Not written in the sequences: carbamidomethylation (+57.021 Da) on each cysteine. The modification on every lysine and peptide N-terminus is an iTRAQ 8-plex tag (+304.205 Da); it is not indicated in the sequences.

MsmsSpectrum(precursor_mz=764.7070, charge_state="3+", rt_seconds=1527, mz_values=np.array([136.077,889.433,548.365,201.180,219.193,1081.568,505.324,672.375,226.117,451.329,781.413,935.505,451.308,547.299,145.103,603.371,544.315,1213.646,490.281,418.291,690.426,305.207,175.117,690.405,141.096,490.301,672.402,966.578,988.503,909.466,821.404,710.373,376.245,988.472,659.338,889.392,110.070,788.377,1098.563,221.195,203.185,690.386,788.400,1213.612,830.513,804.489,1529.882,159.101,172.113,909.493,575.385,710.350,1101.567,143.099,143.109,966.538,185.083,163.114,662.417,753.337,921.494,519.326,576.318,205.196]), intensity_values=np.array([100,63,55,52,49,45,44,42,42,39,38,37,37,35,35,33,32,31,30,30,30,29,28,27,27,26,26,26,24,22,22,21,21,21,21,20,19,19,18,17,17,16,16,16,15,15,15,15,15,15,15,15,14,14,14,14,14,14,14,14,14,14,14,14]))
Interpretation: LSPFADYADSGDSNPK (99%)
Molecular formula: C87[13C]14H154N24[15N]2O34 | Error: -23.5 ppm | Intensity explained: 22% | Organism: Arachis hypogaea | Precursor neutral mass: 2291.099 Da
Ions assigned: 136.077: imm. Y | 305.207: intact tag | 418.291: b(1) | 451.308: y(1) | 505.324: b(2) | 548.365: y(2) | 662.417: y(3) | 921.494: y(6) | 935.505: b(6) | 1098.563: b(7)
Probably mixed in: ANLSIYDPQVTEDQIQR (3+), giving 175.117: y(1) | 490.281: b(2) | 544.315: y(4) | 603.371: b(3) | 659.338: y(5) | 690.405: b(4) | 788.377: y(6) | 889.433: y(7) | 966.538: b(6) | 988.503: y(8) | 1081.568: b(7) | 1213.612: y(10)

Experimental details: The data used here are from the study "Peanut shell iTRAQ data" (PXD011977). The sample analysed here came from Arachis hypogaea. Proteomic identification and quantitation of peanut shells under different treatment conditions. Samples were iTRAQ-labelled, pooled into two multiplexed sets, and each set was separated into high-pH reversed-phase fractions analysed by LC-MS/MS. Sample details: run type: fraction series; material: shell; extract: high-pH reversed-phase peptide fraction; itraq channels: mixed treatment conditions. The peptides result from digestion with trypsin. Spectra were acquired on TripleTOF 5600.